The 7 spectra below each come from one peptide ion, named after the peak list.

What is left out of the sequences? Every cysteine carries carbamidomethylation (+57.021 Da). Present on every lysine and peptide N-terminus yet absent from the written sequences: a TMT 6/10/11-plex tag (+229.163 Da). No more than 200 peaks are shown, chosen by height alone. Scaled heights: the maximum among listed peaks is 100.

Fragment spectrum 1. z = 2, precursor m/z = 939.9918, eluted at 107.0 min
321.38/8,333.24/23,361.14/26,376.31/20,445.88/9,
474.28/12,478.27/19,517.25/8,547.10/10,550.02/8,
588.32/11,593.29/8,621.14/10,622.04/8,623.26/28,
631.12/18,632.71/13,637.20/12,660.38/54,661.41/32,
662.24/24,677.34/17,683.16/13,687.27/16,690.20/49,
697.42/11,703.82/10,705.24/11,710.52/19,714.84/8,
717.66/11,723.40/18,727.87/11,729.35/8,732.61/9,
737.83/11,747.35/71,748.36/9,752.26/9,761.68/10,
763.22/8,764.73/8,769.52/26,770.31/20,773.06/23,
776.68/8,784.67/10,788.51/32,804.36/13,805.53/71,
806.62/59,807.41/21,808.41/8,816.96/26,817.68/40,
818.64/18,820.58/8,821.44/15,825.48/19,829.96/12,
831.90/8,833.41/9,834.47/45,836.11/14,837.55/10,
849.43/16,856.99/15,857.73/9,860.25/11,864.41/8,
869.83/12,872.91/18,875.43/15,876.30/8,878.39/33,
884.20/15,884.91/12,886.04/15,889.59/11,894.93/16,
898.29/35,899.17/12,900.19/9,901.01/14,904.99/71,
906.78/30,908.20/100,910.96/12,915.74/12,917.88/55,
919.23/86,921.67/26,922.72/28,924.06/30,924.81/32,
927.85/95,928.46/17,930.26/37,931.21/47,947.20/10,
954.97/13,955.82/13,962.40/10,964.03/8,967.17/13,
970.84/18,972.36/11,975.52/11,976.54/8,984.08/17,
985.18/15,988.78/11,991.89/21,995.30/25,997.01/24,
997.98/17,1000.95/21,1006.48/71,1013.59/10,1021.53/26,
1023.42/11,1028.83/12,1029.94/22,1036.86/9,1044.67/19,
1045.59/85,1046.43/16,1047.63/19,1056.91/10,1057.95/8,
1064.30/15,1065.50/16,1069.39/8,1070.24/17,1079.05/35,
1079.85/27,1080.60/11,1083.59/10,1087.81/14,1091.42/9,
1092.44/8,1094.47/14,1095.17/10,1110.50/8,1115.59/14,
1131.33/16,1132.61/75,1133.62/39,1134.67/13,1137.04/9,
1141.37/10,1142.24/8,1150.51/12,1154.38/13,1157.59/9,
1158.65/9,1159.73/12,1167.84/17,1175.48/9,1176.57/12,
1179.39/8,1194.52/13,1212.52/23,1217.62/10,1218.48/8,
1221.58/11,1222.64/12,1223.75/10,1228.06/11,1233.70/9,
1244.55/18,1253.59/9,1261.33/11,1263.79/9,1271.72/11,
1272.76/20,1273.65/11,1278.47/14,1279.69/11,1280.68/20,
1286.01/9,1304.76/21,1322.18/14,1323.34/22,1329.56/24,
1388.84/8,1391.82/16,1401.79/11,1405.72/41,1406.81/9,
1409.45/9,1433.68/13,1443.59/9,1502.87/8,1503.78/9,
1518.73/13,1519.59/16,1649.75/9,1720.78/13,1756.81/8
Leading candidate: MITGDSQETAVAIASR [confident, 99%]
Chemical formula: C75[13C]4H136N21[15N]O28S; Monoisotopic mass: 1877.9720 Da; Precursor error: -1.6 ppm; Intensity explained: 16%; Backbone bonds with an ion: 8 of 15; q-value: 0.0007; Residues whose order the peaks leave open: G4-D5, Q7-E8, T9-V11, I13-R16
Fragment assignments: 517.25 is y(5), 788.51 is y(8), 1045.59 is y(10), 1132.61 is y(11), 1304.76 is y(13), 1405.72 is y(14), 1518.73 is y(15), 361.14 is b(1), 474.28 is b(2), 747.35 is b(5), 834.47 is b(6), 1433.68 is b(12), 1115.59 is y(11)-NH3, 729.35 is b(5)-H2O, 333.24 is y(3) or a(1), 931.21 is parent-H2O²⁺, 748.36 is b(5) 13C, 1046.43 is y(10) 13C, 1133.62 is y(11) 13C, 1406.81 is y(14) 13C

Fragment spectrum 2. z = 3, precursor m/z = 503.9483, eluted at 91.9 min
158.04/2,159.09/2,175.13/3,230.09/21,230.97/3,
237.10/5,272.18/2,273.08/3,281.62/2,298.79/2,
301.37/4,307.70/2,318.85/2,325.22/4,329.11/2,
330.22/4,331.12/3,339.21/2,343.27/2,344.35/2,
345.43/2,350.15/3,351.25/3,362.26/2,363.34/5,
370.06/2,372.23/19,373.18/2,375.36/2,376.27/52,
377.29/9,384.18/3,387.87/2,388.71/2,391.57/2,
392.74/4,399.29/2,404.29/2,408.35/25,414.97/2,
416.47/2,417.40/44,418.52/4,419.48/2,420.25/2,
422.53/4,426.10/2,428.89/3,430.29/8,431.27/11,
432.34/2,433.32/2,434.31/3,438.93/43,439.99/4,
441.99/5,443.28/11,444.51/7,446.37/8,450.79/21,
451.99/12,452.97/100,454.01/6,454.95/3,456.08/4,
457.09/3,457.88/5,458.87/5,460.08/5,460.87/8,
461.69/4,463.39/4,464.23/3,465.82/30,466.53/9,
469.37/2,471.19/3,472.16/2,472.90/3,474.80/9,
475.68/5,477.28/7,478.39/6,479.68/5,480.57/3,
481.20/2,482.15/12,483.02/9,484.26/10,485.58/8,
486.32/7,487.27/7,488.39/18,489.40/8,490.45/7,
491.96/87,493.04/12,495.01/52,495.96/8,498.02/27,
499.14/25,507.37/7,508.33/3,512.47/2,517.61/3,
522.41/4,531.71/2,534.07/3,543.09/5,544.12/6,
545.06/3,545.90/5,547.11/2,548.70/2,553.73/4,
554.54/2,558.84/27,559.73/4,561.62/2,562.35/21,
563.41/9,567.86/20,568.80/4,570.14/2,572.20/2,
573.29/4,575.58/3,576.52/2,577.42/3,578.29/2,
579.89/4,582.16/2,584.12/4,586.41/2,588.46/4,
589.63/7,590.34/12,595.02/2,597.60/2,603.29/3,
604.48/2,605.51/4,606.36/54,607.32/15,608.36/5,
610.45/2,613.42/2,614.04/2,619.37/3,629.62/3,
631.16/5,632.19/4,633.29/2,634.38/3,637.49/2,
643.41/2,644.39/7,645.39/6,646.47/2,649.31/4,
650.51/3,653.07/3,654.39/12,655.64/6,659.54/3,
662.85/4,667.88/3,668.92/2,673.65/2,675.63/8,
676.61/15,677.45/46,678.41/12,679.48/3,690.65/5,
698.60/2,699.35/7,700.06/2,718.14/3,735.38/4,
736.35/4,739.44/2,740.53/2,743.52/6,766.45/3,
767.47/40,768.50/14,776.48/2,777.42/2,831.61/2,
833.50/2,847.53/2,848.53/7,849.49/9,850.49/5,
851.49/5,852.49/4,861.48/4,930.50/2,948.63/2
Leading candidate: SSSVSPSSWK [confident, 99%]
Chemical formula: C61[13C]8H110N14[15N]2O21; Monoisotopic mass: 1508.8241 Da; Precursor error: -0.6 ppm; Intensity explained: 23%; Backbone bonds with an ion: 5 of 9; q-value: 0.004; Residues whose order the peaks leave open: S1-V4, P6-S7
Fragment assignments: 376.27 is y(1), 562.35 is y(2), 833.50 is y(5), 417.40 is y(5)²⁺, 590.34 is b(4), 677.45 is b(5), 861.48 is b(7), 431.27 is b(7)²⁺, 474.80 is b(8)²⁺, 567.86 is b(9)²⁺, 408.35 is y(5)-H2O²⁺, 465.82 is b(8)-H2O²⁺, 558.84 is b(9)-H2O²⁺, 498.02 is parent-H2O³⁺, 377.29 is y(1) 13C, 563.41 is y(2) 13C, 678.41 is b(5) 13C

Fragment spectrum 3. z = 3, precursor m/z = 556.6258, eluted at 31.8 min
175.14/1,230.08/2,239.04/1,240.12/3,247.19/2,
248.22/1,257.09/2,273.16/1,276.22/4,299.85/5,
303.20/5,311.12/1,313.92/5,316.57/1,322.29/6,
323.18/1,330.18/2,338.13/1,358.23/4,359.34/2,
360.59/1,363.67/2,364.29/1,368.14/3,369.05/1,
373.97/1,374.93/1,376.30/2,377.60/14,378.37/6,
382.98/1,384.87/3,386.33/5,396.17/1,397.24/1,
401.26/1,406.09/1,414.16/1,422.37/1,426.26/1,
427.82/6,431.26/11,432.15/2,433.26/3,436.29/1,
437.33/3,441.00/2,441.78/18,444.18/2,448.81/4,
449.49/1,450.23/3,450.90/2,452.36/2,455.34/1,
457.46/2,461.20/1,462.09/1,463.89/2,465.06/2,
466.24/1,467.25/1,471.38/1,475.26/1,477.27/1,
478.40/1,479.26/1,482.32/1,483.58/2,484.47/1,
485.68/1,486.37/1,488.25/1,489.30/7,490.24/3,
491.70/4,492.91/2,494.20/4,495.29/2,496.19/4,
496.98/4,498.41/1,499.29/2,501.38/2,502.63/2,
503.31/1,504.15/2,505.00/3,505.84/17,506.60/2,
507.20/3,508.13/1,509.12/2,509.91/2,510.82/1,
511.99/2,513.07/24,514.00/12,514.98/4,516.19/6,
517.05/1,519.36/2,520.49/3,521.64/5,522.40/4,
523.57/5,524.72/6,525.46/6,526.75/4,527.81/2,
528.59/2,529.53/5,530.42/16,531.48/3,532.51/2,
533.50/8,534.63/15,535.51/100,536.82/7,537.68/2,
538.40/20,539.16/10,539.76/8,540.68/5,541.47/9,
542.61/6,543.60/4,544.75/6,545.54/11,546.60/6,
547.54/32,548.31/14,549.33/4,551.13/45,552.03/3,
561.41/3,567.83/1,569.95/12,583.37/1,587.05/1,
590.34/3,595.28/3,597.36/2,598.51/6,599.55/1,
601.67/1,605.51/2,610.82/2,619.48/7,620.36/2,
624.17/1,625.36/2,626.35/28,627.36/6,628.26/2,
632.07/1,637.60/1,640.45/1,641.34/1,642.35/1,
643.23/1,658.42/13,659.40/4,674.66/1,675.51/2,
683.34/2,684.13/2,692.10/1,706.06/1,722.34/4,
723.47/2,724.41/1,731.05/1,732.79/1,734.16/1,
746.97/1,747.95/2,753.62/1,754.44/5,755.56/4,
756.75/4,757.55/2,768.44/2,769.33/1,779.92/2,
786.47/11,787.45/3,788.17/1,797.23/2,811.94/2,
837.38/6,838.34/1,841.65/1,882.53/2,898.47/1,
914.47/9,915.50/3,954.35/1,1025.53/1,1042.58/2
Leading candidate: QMHQQQQVQQR [confident, 99%]
Chemical formula: C65[13C]4H115N24[15N]O21S; Monoisotopic mass: 1666.8525 Da; Precursor error: +1.9 ppm; Intensity explained: 22%; Backbone bonds with an ion: 9 of 10; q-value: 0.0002; Residues whose order the peaks leave open: Q10-R11
Fragment assignments: 303.20 is y(2), 431.26 is y(3), 530.42 is y(4), 658.42 is y(5), 786.47 is y(6), 914.47 is y(7), 590.34 is y(9)²⁺, 358.23 is b(1), 489.30 is b(2), 626.35 is b(3), 754.44 is b(4), 377.60 is b(4)²⁺, 441.78 is b(5)²⁺, 505.84 is b(6)²⁺, 569.95 is b(7)²⁺, 432.15 is y(3) 13C, 490.24 is b(2) 13C, 531.48 is y(4) 13C, 627.36 is b(3) 13C, 659.40 is y(5) 13C, 787.45 is y(6) 13C, 915.50 is y(7) 13C

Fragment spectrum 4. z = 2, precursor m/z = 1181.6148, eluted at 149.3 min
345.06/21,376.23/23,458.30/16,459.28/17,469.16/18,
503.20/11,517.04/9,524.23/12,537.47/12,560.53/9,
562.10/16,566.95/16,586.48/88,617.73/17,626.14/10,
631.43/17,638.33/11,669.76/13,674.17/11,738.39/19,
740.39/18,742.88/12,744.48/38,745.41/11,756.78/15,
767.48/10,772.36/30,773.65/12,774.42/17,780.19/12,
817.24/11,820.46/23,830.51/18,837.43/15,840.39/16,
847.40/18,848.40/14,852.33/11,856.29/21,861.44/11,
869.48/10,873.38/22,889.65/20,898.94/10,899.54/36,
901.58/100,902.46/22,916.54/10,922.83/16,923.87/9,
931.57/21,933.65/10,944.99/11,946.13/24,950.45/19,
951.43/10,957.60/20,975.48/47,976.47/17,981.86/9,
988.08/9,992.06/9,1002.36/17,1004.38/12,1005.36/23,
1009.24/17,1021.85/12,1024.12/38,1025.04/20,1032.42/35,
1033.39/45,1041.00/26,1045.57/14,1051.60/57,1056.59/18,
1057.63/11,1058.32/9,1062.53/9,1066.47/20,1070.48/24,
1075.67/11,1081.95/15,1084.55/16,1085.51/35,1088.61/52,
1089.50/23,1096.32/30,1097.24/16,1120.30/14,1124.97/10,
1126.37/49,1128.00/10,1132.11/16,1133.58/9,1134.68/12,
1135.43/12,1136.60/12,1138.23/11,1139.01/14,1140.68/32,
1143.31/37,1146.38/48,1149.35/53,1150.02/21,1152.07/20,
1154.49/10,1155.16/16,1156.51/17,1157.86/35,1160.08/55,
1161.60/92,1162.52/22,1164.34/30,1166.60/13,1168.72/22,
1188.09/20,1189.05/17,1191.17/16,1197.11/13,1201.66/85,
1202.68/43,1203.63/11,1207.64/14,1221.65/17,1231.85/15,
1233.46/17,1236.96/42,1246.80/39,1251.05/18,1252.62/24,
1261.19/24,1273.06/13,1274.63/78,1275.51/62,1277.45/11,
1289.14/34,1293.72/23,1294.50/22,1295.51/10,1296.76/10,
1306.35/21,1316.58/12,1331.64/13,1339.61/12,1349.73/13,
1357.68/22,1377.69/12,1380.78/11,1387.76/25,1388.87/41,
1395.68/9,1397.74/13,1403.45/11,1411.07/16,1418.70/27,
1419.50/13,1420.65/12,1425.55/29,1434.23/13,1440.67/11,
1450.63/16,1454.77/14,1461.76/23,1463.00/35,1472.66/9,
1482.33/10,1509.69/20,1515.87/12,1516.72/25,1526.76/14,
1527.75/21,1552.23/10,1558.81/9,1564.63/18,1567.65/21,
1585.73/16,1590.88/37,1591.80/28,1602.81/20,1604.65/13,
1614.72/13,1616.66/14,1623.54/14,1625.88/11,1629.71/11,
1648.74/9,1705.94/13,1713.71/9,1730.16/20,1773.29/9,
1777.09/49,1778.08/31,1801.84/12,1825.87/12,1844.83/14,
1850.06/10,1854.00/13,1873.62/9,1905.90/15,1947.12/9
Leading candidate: DLQWEMELLQSELTELR [confident, 99%]
Chemical formula: C101[13C]4H169N24[15N]O34S; Monoisotopic mass: 2361.2089 Da; Precursor error: +2.6 ppm; Intensity explained: 28%; Backbone bonds with an ion: 13 of 16; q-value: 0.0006; Residues whose order the peaks leave open: T14-R17
Fragment assignments: 631.43 is y(5), 847.40 is y(7), 975.48 is y(8), 1088.61 is y(9), 1201.66 is y(10), 1461.76 is y(12), 1590.88 is y(13), 1777.09 is y(14), 345.06 is b(1), 458.30 is b(2), 586.48 is b(3), 772.36 is b(4), 901.58 is b(5), 1032.42 is b(6), 1161.60 is b(7), 1274.63 is b(8), 1387.76 is b(9), 1515.87 is b(10), 1602.81 is b(11), 1844.83 is b(13), 744.48 is a(4), 1133.58 is a(7), 902.46 is b(5) 13C, 976.47 is y(8) 13C, 1089.50 is y(9) 13C, 1162.52 is b(7) 13C, 1202.68 is y(10) 13C, 1275.51 is b(8) 13C, 1591.80 is y(13) 13C, 1778.08 is y(14) 13C

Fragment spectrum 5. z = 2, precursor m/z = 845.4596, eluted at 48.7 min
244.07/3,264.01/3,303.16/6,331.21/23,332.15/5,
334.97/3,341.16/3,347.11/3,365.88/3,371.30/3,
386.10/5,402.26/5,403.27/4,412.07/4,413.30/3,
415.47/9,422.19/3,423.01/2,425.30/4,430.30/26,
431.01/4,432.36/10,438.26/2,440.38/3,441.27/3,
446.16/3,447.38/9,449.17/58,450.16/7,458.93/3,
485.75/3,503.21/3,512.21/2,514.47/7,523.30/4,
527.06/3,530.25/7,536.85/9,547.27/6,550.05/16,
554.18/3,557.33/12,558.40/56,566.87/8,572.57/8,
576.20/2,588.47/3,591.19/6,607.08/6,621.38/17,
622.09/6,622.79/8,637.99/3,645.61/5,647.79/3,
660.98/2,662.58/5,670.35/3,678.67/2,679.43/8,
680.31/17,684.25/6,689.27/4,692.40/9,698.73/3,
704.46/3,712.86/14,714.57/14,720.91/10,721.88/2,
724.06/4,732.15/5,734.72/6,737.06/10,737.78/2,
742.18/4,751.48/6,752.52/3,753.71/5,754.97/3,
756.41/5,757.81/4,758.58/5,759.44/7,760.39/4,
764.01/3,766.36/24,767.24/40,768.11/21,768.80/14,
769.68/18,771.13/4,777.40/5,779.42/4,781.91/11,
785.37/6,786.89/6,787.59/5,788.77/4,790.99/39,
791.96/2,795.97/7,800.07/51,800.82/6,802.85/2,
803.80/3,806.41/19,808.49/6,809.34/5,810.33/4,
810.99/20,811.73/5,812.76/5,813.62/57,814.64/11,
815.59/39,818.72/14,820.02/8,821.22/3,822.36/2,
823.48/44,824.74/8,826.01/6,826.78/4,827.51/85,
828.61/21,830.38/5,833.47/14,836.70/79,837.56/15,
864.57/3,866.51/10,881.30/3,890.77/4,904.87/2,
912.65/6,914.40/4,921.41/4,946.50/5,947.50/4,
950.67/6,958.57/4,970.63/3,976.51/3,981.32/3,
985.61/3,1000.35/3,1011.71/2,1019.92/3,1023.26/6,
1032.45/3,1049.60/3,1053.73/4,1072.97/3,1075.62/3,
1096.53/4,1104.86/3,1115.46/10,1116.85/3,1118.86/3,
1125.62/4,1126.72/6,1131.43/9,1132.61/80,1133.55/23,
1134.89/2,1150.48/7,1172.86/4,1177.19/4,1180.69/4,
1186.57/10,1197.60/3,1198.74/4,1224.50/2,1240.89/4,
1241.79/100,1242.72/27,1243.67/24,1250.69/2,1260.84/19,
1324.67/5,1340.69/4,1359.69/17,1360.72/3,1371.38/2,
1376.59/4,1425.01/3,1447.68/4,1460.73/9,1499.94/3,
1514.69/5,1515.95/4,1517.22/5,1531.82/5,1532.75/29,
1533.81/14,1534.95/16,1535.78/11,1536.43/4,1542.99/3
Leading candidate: TVQPNKDNCR [confident, 99%]
Chemical formula: C64[13C]8H122N20[15N]2O22S; Monoisotopic mass: 1688.9034 Da; Precursor error: +0.7 ppm; Intensity explained: 28%; Backbone bonds with an ion: 5 of 9; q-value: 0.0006; Residues whose order the peaks leave open: P4-K6, N8-R10
Fragment assignments: 449.17 is y(3), 1132.61 is y(7), 566.87 is y(7)²⁺, 1359.69 is y(9), 680.31 is y(9)²⁺, 331.21 is b(1), 430.30 is b(2), 558.40 is b(3), 1126.72 is b(6), 1241.79 is b(7), 621.38 is b(7)²⁺, 547.27 is y(4)-NH3, 751.48 is b(5)-H2O, 836.70 is parent-H2O²⁺, 450.16 is y(3) 13C, 1133.55 is y(7) 13C, 1242.72 is b(7) 13C, 1360.72 is y(9) 13C

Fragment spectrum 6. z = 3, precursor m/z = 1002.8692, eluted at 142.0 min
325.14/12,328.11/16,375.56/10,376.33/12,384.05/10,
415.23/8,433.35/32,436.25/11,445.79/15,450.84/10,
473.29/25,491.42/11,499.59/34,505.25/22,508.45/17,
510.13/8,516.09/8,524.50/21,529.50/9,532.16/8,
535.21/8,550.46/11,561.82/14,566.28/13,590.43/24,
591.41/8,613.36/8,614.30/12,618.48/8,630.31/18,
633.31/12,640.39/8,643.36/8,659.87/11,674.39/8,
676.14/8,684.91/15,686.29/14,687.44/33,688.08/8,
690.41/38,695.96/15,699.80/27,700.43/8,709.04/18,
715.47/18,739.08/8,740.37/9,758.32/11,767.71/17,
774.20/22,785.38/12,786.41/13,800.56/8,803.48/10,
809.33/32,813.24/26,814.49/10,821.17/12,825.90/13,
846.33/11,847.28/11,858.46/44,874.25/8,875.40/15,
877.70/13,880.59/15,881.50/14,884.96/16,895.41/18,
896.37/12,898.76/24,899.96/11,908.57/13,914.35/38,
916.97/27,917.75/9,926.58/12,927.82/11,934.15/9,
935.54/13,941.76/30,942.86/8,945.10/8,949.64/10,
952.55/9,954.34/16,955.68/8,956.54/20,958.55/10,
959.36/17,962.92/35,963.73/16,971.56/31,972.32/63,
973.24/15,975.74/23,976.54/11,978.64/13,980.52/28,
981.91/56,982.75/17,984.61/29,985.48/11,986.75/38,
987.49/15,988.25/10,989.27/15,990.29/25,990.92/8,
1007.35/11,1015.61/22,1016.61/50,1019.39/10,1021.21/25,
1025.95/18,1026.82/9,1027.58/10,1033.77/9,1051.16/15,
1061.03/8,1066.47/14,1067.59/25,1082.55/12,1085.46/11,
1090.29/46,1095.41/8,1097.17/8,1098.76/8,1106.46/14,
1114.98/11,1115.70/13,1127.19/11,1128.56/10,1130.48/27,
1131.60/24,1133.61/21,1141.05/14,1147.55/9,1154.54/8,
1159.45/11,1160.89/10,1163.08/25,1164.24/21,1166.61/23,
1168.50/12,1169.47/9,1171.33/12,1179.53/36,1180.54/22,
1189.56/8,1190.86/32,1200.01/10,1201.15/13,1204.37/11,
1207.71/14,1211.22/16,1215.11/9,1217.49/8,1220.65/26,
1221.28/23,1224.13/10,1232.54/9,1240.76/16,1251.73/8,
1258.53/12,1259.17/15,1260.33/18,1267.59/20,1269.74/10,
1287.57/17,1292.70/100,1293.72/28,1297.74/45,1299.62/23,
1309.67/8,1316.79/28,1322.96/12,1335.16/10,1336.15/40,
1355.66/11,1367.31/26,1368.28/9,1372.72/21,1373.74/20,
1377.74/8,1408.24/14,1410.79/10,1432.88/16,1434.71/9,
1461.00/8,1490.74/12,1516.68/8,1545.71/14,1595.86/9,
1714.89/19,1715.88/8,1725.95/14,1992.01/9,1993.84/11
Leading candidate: YDLESASAILPSSAIEDPDLGSLGK [confident, 99%]
Chemical formula: C127[13C]8H218N28[15N]2O46; Monoisotopic mass: 3005.5851 Da; Precursor error: +0.2 ppm; Intensity explained: 17%; Backbone bonds with an ion: 14 of 24; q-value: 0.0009; Residues whose order the peaks leave open: Y1-A6, S7-A8, S13-A14, I15-E16, P18-D19, S22-L23
Fragment assignments: 376.33 is y(1), 433.35 is y(2), 633.31 is y(4), 690.41 is y(5), 803.48 is y(6), 1015.61 is y(8), 1130.48 is y(9), 1372.72 is y(11), 809.33 is y(14)²⁺, 1714.89 is y(15), 914.35 is y(16)²⁺, 908.57 is b(6), 1066.47 is b(8), 1179.53 is b(9), 1292.70 is b(10), 739.08 is b(12)²⁺, 1992.01 is b(17), 415.23 is y(2)-H2O, 1131.60 is y(9) 13C, 1180.54 is b(9) 13C, 1293.72 is b(10) 13C, 1373.74 is y(11) 13C, 1715.88 is y(15) 13C

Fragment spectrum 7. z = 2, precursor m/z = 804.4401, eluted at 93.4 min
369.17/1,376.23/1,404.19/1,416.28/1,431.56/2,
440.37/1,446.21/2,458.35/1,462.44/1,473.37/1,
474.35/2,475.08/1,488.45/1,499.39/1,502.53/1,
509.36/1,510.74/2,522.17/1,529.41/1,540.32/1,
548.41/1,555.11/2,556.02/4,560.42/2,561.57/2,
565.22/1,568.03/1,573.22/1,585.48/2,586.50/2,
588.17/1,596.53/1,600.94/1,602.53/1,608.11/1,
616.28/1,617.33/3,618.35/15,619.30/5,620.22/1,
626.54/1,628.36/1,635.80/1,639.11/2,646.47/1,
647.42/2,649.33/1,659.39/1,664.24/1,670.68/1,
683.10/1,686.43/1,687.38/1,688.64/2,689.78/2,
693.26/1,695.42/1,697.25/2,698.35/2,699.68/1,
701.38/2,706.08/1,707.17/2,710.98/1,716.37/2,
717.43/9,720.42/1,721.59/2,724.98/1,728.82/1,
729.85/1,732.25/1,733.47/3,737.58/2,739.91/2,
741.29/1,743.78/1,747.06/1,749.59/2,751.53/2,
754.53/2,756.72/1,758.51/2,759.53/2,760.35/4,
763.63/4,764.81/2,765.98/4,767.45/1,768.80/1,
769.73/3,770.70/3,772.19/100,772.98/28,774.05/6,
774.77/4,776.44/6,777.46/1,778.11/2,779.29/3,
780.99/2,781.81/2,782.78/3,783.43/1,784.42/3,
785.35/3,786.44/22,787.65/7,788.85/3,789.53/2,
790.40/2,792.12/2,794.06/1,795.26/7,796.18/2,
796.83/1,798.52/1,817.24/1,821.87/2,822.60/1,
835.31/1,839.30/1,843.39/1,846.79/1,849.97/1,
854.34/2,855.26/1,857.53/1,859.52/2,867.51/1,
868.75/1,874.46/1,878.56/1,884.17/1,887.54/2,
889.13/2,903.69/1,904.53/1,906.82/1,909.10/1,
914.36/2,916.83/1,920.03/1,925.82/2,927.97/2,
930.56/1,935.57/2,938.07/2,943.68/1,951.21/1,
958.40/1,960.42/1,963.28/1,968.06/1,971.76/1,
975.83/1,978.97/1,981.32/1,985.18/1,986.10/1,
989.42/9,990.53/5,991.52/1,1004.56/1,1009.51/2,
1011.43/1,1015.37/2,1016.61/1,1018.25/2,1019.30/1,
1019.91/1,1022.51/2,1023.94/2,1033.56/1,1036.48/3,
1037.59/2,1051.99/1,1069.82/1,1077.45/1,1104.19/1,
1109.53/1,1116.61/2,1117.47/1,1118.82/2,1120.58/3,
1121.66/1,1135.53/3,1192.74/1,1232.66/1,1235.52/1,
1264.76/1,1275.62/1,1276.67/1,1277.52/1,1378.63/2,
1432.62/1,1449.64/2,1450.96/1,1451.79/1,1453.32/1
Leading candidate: EDSTCISLPK [probable, 90%]
Chemical formula: C63[13C]8H120N14[15N]2O23S; Monoisotopic mass: 1606.8642 Da; Precursor error: +0.9 ppm; Intensity explained: 6%; Backbone bonds with an ion: 4 of 9; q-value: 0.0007; Residues whose order the peaks leave open: E1-C5, P9-K10
Fragment assignments: 786.44 is y(5), 935.57 is b(6), 1022.51 is b(7), 1135.53 is b(8)

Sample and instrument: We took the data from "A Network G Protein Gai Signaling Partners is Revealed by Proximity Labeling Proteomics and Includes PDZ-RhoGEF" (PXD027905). Organism: Homo sapiens. The protein sample was treated with trypsin for digestion. Fragmentation by CID; spectra measured on Orbitrap Fusion. Fragments were measured at unit resolution, so match them within 0.5 m/z.